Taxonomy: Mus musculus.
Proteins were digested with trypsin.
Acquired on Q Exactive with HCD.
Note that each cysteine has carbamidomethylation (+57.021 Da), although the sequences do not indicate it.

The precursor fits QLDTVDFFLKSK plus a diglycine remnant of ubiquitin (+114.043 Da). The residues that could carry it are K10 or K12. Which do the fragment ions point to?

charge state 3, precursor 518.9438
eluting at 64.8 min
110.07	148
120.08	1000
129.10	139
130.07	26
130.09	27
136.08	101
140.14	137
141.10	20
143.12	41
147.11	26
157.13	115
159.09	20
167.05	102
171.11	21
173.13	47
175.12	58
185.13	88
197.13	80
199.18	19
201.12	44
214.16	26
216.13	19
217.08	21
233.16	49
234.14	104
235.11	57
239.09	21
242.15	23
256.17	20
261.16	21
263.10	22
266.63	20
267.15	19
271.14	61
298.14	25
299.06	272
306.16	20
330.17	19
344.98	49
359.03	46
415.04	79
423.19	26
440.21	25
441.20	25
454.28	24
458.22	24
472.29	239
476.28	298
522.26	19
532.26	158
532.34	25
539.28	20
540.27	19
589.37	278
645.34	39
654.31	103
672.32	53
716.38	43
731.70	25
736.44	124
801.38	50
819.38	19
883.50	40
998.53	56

y1 at 147.11 and y2 at 234.14 will fit K10 but will not fit K12. Assigned site K10: QLDTVDFFLK[GG]SK.

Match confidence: very strong, 99%
Assigned peaks:
- immonium F, 120.08
- y1-H2O, 129.10
- y1-NH3, 130.09
- y1, 147.11
- int TV-CO, 173.13
- int TV, 201.12
- a2, 214.16
- y2-H2O, 216.13
- int DT, 217.08
- int FL-CO, 233.16
- y2, 234.14
- int DF-CO, 235.11
- b2, 242.15
- int FL, 261.16
- int DF, 263.10
- int K[GG]S, 330.17
- b4-H2O, 440.21
- b4-NH3, 441.20
- b4, 458.22
- y3, 476.28
- b5-H2O, 539.28
- b5-NH3, 540.27
- y4, 589.37
- b6-H2O, 654.31
- b6, 672.32
- y5, 736.44
- b7-H2O, 801.38
- b7, 819.38
- y6, 883.50
- y7, 998.53